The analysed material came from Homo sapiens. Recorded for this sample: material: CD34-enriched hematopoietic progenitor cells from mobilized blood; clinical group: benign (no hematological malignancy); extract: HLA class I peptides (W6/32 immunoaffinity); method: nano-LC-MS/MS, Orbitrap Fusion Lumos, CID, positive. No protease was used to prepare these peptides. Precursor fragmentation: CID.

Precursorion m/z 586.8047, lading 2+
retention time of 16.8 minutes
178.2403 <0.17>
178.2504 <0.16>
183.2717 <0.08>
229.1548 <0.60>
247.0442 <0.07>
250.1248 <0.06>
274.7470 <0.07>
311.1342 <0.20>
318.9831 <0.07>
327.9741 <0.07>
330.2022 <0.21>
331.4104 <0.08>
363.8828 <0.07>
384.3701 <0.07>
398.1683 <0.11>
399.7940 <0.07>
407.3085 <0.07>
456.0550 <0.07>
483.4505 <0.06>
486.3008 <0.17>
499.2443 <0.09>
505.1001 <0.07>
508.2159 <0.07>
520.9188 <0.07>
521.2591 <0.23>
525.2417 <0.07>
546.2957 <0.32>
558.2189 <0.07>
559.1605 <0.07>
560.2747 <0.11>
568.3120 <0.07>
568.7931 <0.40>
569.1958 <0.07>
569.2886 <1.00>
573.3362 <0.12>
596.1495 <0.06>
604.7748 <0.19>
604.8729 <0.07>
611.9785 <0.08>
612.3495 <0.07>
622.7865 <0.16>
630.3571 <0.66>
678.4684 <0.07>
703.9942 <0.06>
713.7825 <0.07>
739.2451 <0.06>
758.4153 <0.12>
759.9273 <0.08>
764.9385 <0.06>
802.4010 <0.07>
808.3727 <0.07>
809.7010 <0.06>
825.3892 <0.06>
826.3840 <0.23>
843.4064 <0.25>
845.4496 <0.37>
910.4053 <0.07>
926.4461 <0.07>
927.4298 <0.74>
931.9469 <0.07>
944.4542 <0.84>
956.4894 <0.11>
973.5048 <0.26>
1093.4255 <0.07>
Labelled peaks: 229.1548: y2 +PL, 330.2022: y3 +T, 486.3008: y4 +R, 573.3362: y5 +S, 630.3571: y6 +G, 758.4153: y7 +Q, 845.4496: y8 +S, 973.5048: y9 +Q, 843.4064: b8, 944.4542: b9 +T, 521.2591: b10^2+ +P, 612.3495: y6-H2O, 311.1342: b3-NH3, 398.1683: b4-NH3, 525.2417: b5-H2O, 825.3892: b8-H2O, 826.3840: b8-NH3, 926.4461: b9-H2O, 927.4298: b9-NH3
Candidate: QAQSQGSRTPL [99%]
PTMs: none; Theoretical neutral mass: 1171.5945 Da; Error: +0.3 ppm; Share of listed intensity explained: 51%; Bond coverage: 9 of 10; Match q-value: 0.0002; Species: Homo sapiens; Observed mass: 1171.595 Da